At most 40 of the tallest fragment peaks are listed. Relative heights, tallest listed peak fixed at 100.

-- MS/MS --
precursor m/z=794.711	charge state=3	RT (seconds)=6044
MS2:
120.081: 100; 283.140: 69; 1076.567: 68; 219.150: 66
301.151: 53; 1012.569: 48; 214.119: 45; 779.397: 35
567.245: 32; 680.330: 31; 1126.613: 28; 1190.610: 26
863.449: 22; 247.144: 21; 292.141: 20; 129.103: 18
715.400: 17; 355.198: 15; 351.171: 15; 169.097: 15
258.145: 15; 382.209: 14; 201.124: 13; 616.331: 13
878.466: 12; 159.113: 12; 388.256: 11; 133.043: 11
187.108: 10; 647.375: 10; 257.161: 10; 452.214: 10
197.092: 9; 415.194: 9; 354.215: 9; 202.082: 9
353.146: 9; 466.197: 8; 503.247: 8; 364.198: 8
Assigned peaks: none
Putative IDs: no peptide assigned
Neutral mass: 2381.111 Da

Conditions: The sample was sourced from Mus musculus. Recorded for this sample: strain: C57BL/6J; material: isolated lung alveolar type 2 cells; genotype: Sftpc I73T knock-in (I73T/CreERT). Peptides were generated by digestion with trypsin. Precursors were fragmented using HCD; instrument: Q Exactive HF.